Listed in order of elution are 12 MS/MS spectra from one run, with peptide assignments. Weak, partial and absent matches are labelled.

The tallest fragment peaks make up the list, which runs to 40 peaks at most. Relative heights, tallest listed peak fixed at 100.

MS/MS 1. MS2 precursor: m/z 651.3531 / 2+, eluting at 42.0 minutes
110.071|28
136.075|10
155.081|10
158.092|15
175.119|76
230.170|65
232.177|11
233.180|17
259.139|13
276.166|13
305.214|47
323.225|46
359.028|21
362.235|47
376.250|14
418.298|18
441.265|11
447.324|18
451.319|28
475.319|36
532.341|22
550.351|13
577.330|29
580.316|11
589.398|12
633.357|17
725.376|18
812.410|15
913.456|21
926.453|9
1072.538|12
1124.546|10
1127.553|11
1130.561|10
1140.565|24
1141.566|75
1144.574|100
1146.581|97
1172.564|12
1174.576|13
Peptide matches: {"[+304.2071]-AGYQ[+0.9840]STLTR": "98%"}
Identified fragments: 175.119 is y1+; 276.166 is y2+; 577.330 is y5+; 926.453 is y8+; 376.250 is b1+; 725.376 is b4+; 812.410 is b5+; 913.456 is b6+; 158.092 is y1-NH3+; 259.139 is y2-NH3+; 136.075 is immonium Y; 305.214 is cleaved tag

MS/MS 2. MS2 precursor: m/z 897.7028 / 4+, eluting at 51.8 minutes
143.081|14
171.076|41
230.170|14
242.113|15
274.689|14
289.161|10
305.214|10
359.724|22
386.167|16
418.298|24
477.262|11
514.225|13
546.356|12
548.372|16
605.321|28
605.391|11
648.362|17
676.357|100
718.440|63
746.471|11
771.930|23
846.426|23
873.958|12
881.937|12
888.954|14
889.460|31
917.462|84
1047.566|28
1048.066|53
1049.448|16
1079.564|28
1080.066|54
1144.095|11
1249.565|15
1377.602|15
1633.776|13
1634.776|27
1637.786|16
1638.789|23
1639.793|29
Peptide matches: {"[+304.2071]-GDAGAP[+15.9949]GAP[+15.9949]GSQGAP[+15.9949]GLQGM[+15.9949]P[+15.9949]GERGAAGLP[+15.9949]GPK[+304.2071]": "40%"}
Identified fragments: 548.372 is y2+; 274.689 is y2++; 605.391 is y3+; 718.440 is y4+; 359.724 is y4++; 771.930 is y13++; 873.958 is y15++; 1079.564 is y19++; 477.262 is b2+; 605.321 is b4+; 676.357 is b5+; 846.426 is b7+; 917.462 is b8+; 1047.566 is y19-CH4SO++; 648.362 is a5+; 143.081 is internal AA; 171.076 is internal P[+15.9949]G; 242.113 is internal GAP[+15.9949]; 386.167 is internal P[+15.9949]GSQ; 514.225 is internal P[+15.9949]GSQGA; 305.214 is cleaved tag; 1048.066 is y19-CH4SO++ isotope; 1080.066 is y19++ isotope

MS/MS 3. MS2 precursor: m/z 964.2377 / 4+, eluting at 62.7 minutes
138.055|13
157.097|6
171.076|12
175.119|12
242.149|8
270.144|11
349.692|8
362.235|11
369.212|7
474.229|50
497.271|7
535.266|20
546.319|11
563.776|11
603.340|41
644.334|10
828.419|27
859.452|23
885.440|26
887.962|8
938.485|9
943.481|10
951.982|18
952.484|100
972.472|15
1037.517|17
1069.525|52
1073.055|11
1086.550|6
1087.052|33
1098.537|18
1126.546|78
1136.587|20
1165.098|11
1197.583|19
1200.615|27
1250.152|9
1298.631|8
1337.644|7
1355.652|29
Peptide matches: {"[+304.2071]-GPSGP[+15.9949]P[+15.9949]GP[+15.9949]DGNK[+304.2071]GEP[+15.9949]GVVGAVGTAGPSGPSGLP[+15.9949]GER": "45%"}
Identified fragments: 175.119 is y1+; 474.229 is y4+; 644.334 is y6+; 828.419 is y8+; 885.440 is y9+; 972.472 is y10+; 1069.525 is y11+; 535.266 is y11++; 1126.546 is y12+; 563.776 is y12++; 1197.583 is y13+; 1298.631 is y14+; 1355.652 is y15+; 362.235 is b1+; 546.319 is b3+; 603.340 is b4+; 859.452 is b12++; 887.962 is b13++; 952.484 is b14++; 1037.517 is b16++; 1087.052 is b17++; 1136.587 is b18++; 1165.098 is b19++; 1200.615 is b20++; 1250.152 is b21++; 1337.644 is y15-H2O+; 943.481 is b14-H2O++; 157.097 is internal GV; 171.076 is internal GP[+15.9949]; 270.144 is internal P[+15.9949]GV; 369.212 is internal P[+15.9949]GVV; 497.271 is internal P[+15.9949]GVVGA

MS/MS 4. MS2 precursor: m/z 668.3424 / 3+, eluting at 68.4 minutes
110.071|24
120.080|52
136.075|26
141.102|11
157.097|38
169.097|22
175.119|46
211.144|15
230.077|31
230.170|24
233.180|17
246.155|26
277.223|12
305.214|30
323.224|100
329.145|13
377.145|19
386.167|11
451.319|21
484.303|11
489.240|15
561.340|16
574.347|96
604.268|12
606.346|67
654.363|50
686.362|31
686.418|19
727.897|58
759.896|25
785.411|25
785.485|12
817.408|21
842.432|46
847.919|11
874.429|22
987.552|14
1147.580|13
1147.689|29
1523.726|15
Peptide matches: {"VGVNDFC[+57.0215]PM[+15.9949]GFGVK[+304.2071]R": "90%", "VGVNDFC[+57.0215]P[+15.9949]MGFGVK[+304.2071]R": "10%"}
The fragments leave the site open.
Identified fragments for the first candidate: 175.119 is y1+; 484.303 is y6++; 606.346 is y8++; 686.362 is y9++; 759.896 is y10++; 817.408 is y11++; 874.429 is y12++; 157.097 is b2+; 1147.689 is y8-CH4SO+; 574.347 is y8-CH4SO++; 654.363 is y9-CH4SO++; 727.897 is y10-CH4SO++; 785.411 is y11-CH4SO++; 842.432 is y12-CH4SO++; 329.145 is internal VND; 377.145 is internal NDF; 386.167 is internal GVND; 120.080 is immonium F; 305.214 is cleaved tag

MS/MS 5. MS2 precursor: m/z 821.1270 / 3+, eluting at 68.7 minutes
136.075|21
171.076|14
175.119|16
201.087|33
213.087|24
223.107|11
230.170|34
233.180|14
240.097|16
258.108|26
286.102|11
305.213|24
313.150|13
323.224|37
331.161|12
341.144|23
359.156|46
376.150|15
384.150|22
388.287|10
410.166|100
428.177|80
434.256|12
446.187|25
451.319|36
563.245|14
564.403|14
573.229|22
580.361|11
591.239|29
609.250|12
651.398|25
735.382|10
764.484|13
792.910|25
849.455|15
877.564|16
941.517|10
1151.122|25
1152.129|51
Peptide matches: {"[+304.2071]-EATEAAK[+304.2071]C[+57.0215]N[+0.9840]LLAEK[+304.2071]": "95%"}
Identified fragments: 451.319 is y1+; 580.361 is y2+; 651.398 is y3+; 764.484 is y4+; 877.564 is y5+; 434.256 is b1+; 735.382 is b4+; 792.910 is b9++; 849.455 is b10++; 941.517 is b12++; 305.213 is cleaved tag

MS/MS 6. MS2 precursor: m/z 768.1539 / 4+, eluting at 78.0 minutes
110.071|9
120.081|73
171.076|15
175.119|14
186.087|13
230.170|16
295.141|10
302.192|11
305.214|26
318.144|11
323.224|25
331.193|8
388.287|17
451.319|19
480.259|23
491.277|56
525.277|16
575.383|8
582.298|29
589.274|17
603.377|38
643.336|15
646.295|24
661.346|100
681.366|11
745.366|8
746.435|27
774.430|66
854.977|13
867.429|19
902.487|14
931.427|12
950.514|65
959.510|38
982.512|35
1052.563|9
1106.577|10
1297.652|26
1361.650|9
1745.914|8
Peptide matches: {"[+304.2071]-GEP[+15.9949]GLQGFP[+15.9949]GK[+304.2071]P[+15.9949]GFLGEVGPP[+15.9949]GM[+15.9949]R": "50%", "[+304.2071]-GEP[+15.9949]GLQGFP[+15.9949]GK[+304.2071]P[+15.9949]GFLGEVGP[+15.9949]P[+15.9949]GMR": "20%"}
The fragments leave the site open.
Identified fragments for the first candidate: 175.119 is y1+; 589.274 is y5+; 295.141 is y5++; 646.295 is y6+; 745.366 is y7+; 931.427 is y9+; 1361.650 is y13+; 982.512 is y16++; 491.277 is b2+; 661.346 is b4+; 774.430 is b5+; 902.487 is b6+; 959.510 is b7+; 1106.577 is b8+; 854.977 is b11++; 525.277 is y5-CH4SO+; 582.298 is y6-CH4SO+; 681.366 is y7-CH4SO+; 867.429 is y9-CH4SO+; 1297.652 is y13-CH4SO+; 950.514 is y16-CH4SO++; 643.336 is b4-H2O+; 746.435 is a5+; 171.076 is internal P[+15.9949]G; 186.087 is internal QG; 318.144 is internal GFP[+15.9949]; 603.377 is internal P[+15.9949]GK[+304.2071]; 120.081 is immonium F; 305.214 is cleaved tag

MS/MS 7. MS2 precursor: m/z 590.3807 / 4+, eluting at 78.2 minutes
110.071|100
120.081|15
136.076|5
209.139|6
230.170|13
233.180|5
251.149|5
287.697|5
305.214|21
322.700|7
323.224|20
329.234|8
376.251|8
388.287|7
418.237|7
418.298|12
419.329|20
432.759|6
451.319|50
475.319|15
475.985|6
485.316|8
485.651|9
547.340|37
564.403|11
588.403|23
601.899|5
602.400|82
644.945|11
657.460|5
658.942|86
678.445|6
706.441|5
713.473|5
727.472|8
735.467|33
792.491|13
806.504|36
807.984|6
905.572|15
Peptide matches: unidentified

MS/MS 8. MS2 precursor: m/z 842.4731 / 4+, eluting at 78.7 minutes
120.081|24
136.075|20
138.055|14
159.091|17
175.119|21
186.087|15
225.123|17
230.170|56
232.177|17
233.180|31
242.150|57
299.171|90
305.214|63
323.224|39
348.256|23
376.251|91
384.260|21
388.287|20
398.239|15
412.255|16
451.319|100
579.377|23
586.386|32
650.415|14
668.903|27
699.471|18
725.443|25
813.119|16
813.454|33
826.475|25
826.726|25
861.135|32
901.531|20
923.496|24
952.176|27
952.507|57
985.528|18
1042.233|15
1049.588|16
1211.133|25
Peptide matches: {"[+304.2071]-K[+304.2071]LEDEILVM[+15.9949]DDQN[+0.9840]N[+0.9840]K[+304.2071]LSK[+304.2071]": "20%", "[+304.2071]-K[+304.2071]LEDEILVM[+15.9949]DDQ[+0.9840]N[+0.9840]NK[+304.2071]LSK[+304.2071]": "10%", "[+304.2071]-K[+304.2071]LEDEILVM[+15.9949]DDQ[+0.9840]NN[+0.9840]K[+304.2071]LSK[+304.2071]": "10%"}
The fragments leave the site open.
Identified fragments for the first candidate: 451.319 is y1+; 668.903 is b6++; 725.443 is b7++; 826.475 is precursor-CH4SO++++; 305.214 is cleaved tag; 826.726 is precursor-CH4SO++++ isotope

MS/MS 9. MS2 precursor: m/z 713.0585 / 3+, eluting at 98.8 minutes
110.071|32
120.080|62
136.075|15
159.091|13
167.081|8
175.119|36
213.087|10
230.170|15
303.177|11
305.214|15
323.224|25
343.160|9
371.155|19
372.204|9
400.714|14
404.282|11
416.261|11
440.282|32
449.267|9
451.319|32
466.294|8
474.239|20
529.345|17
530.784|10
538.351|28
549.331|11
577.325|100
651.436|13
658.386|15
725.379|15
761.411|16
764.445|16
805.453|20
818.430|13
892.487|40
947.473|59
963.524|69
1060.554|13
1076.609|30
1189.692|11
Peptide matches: {"[+304.2071]-GSQPSGELLASFELIQR selected as M+1": "99%"}
Identified fragments: 175.119 is y1+; 303.177 is y2+; 416.261 is y3+; 529.345 is y4+; 658.386 is y5+; 805.453 is y6+; 892.487 is y7+; 963.524 is y8+; 1076.609 is y9+; 1189.692 is y10+; 449.267 is b2+; 577.325 is b3+; 761.411 is b5+; 818.430 is b6+; 947.473 is b7+; 1060.554 is b8+; 549.331 is a3+; 371.155 is internal PSGE; 120.080 is immonium F; 305.214 is cleaved tag

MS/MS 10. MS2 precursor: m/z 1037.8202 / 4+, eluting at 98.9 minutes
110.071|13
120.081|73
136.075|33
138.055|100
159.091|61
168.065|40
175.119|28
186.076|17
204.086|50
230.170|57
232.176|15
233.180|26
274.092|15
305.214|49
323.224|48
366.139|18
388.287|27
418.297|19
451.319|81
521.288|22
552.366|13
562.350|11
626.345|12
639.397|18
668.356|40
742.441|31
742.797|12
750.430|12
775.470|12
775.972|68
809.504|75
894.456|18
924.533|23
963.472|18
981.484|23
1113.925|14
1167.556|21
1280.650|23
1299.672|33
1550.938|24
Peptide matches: {"[+304.2071]-SEFPESWLWNVEDLK[+304.2071]EPPK[+304.2071]N[+0.9840]GISTK[+304.2071]": "99%"}
Identified fragments: 451.319 is y1+; 552.366 is y2+; 639.397 is y3+; 809.504 is y5+; 924.533 is y6+; 1550.938 is y9+; 775.972 is y9++; 521.288 is b2+; 668.356 is b3+; 894.456 is b5+; 981.484 is b6+; 1167.556 is b7+; 1280.650 is b8+; 1299.672 is b16++; 1113.925 is b20+++; 963.472 is b6-H2O+; 562.350 is internal K[+304.2071]E; 742.441 is internal PPK[+304.2071]N[+0.9840]; 120.081 is immonium F; 159.091 is immonium W; 305.214 is cleaved tag

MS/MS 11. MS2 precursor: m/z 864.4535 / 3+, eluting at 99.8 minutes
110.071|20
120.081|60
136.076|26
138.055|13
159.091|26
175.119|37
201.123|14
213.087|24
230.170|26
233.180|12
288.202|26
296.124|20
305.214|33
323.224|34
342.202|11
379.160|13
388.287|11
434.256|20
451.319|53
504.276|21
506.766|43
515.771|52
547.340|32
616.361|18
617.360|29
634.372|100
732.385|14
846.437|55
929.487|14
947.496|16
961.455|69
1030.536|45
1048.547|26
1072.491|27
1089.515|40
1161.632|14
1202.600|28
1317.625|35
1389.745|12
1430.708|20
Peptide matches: {"[+304.2071]-EISPDTTLLDLQNN[+0.9840]DISELR": "55%", "[+304.2071]-EISPDTTLLDLQN[+0.9840]NDISELR": "30%"}
The fragments leave the site open.
Identified fragments for the first candidate: 175.119 is y1+; 288.202 is y2+; 504.276 is y4+; 617.360 is y5+; 732.385 is y6+; 961.455 is y8+; 1089.515 is y9+; 1202.600 is y10+; 1317.625 is y11+; 1430.708 is y12+; 434.256 is b1+; 547.340 is b2+; 634.372 is b3+; 947.496 is b6+; 1048.547 is b7+; 1161.632 is b8+; 1389.745 is b10+; 1072.491 is y9-NH3+; 616.361 is b3-H2O+; 929.487 is b6-H2O+; 1030.536 is b7-H2O+; 201.123 is internal IS; 213.087 is internal PD; 342.202 is internal LLD; 305.214 is cleaved tag

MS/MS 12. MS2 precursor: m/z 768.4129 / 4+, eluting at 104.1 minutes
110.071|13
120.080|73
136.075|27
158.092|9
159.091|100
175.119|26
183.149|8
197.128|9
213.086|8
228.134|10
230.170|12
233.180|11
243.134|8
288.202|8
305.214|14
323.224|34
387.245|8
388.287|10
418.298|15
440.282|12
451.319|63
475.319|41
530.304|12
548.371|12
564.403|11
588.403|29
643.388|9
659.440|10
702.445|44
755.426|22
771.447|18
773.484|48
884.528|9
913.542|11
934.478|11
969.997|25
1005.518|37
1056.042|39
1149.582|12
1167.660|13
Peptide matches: {"[+304.2071]-GLINAWTAAENDRWPWIQINLQR selected as M+1": "98%"}
Identified fragments: 175.119 is y1+; 530.304 is y4+; 643.388 is y5+; 771.447 is y6+; 884.528 is y7+; 1167.660 is y9+; 755.426 is y11++; 934.478 is y14++; 969.997 is y15++; 1005.518 is y16++; 1056.042 is y17++; 475.319 is b2+; 588.403 is b3+; 702.445 is b4+; 773.484 is b5+; 158.092 is y1-NH3+; 228.134 is internal IN; 159.091 is immonium W; 305.214 is cleaved tag

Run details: The analysed material came from Homo sapiens. Cleaved with trypsin. Tandem mass spectra were obtained on Orbitrap Exploris 480 by means of HCD fragmentation.